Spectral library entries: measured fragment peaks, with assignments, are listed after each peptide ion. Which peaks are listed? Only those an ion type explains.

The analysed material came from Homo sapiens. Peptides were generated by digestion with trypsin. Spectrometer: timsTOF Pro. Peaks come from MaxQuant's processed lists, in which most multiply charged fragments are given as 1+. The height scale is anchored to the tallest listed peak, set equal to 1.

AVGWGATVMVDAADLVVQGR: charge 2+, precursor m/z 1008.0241
* 301.1299;0.23 "internal GWG"
* 360.1960;0.18 "y3"
* 459.2646;0.54 "y4"
* 471.2382;0.27 "b5"
* 514.2778;0.28 "a6"
* 542.2692;0.24 "b6"
* 558.3379;0.50 "y5"
* 615.3301;0.22 "a7"
* 625.3116;0.48 "b7-H2O"
* 643.3208;0.41 "b7"
* 724.3801;0.94 "b8-H2O"
* 742.3925;0.36 "b8"
* 857.4781;0.32 "y8"
* 873.4217;0.23 "b9"
* 928.5234;0.42 "y9"
* 954.4862;0.22 "b10-H2O"
* 1142.6331;0.24 "y11"
* 1273.6613;1.00 "y12"
* 1844.9368;0.30 "y18"
How sure: almost certain